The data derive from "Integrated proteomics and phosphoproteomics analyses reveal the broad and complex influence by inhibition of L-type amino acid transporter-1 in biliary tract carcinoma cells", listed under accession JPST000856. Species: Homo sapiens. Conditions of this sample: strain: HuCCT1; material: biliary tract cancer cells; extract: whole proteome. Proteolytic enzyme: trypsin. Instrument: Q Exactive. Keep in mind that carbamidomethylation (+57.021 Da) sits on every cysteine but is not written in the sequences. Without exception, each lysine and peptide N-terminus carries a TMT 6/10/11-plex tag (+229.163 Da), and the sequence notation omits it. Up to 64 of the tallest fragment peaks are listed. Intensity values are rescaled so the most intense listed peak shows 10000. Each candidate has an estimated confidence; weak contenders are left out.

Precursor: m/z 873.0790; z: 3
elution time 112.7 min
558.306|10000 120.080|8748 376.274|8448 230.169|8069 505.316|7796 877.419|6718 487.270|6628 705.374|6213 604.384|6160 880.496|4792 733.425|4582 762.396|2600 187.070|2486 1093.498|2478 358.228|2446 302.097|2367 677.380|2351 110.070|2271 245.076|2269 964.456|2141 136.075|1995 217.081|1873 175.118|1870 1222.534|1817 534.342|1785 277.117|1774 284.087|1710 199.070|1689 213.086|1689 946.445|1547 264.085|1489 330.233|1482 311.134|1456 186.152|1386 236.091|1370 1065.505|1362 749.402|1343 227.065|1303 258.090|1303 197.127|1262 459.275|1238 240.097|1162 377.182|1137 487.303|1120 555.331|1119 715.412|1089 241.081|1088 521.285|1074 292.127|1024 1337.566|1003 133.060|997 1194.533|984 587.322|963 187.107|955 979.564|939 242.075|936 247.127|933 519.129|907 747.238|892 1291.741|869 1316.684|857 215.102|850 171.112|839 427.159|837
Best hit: GAEAFGDSEEDGEDVFEVEK
Conf.: 0.99
Next best: none found
Mods: only the fixed ones
Chemical formula: C107[13C]8H171N23[15N]2O44
Bond coverage: 16 of 19
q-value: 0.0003
From protein: M-phase phosphoprotein 8 (MPHOSPH8, Q99549)
Measured neutral mass: 2616.215 Da
Annotation: imm F 120.080, internal-GE 187.070, internal-DV-CO 187.107, internal-SE-H2O 199.070, internal-DV 215.102, internal-SE 217.081, internal-ED-H2O 227.065, cleaved tag 230.169, internal-ED 245.076, internal-FE 277.117, internal-EDG-H2O 284.087, internal-EDG 302.097, a2 330.233, b2 358.228, y1 376.274, a3 459.275, b3 487.270, y2-H2O 487.303, y2 505.316, b4 558.306, y3 604.384, a5 677.380, b5 705.374, y4-H2O 715.412, y4 733.425, b6 762.396, b7 877.419, y5 880.496, b8-H2O 946.445, b8 964.456, y6 979.564, a9 1065.505, b9 1093.498, b10 1222.534, b11 1337.566